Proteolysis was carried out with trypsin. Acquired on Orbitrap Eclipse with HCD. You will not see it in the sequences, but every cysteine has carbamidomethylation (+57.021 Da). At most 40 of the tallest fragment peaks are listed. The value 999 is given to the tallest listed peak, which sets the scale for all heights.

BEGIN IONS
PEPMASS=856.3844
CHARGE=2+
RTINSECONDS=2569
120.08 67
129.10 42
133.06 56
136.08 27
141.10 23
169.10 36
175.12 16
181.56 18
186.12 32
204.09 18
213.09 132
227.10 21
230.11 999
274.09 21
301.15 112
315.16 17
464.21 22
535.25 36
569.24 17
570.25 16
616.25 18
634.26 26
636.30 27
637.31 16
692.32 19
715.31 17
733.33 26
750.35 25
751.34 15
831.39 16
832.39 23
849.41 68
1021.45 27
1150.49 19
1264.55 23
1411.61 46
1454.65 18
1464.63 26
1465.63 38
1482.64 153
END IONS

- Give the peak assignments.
  120.08: immonium F | 133.06: y1 | 136.08: immonium Y | 141.10: internal-AP-CO | 169.10: internal-AP | 186.12: internal-GK | 213.09: y2-NH3 | 230.11: y2 | 301.15: y3 | 315.16: internal-KDA | 464.21: b4 | 535.25: b5 | 636.30: b6 | 733.33: b7-NH3 | 750.35: b7 | 831.39: b8-H2O | 832.39: b8-NH3 | 849.41: b8 | 1021.45: b10 | 1150.49: b11 | 1264.55: b13 | 1411.61: b14 | 1454.65: a15 | 1464.63: b15-H2O | 1465.63: b15-NH3 | 1482.64: b15

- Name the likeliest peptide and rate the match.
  {"YGKDATNVGDEGGFAPN": "99%"}